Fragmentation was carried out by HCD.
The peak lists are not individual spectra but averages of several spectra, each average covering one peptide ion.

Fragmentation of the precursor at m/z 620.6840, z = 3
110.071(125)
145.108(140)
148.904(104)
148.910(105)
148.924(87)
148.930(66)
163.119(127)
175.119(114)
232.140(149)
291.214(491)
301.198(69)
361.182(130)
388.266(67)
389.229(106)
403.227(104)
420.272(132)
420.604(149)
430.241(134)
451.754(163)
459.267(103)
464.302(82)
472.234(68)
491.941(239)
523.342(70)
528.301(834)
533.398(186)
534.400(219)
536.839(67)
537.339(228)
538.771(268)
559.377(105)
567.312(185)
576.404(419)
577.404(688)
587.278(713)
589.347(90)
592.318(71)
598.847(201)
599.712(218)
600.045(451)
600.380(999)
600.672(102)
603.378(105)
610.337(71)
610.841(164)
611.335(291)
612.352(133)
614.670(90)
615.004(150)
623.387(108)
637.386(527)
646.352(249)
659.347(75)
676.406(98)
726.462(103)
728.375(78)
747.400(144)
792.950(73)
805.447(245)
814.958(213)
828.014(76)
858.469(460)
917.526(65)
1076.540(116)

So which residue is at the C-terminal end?
Arginine, R.

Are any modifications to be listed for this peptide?
Yes: an iTRAQ 4-plex tag on the N-terminus, an iTRAQ 4-plex tag on K2 and an iTRAQ 4-plex tag on K7.

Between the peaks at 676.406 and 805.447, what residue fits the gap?
For a gap of 129.041, the match is glutamate (E), with residue mass 129.043.

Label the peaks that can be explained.
- 175.119: y1 +R
- 232.140: y2 +G
- 361.182: y3 +E
- 587.278: y5 +PE
- 430.241: y6 2+ +K[iTRAQ4plex]
- 528.301: y8 2+ +PV
- 792.950: y11 2+ +K[iTRAQ4plex]QE
- 676.406: b3 +[iTRAQ4plex]-MK[iTRAQ4plex]Q
- 805.447: b4 +E
- 403.227: b4 2+
- 451.754: b5 2+ +P
- 637.386: b7 2+ +VK[iTRAQ4plex]
- 814.958: b10 2+ +PEE
- 615.004: precursor-NH3 3+
- 145.108: whole tag

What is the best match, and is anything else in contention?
{"[iTRAQ4plex]-MK[iTRAQ4plex]QEPVK[iTRAQ4plex]PEEGR": "very high"}

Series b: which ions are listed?
b3, b4, b5, b7 and b10.

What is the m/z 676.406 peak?
m/z 676.406 = b3; the first 3 residues (MKQ), charge 1+.

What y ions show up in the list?
y1, y2, y3, y5, y6, y8 and y11.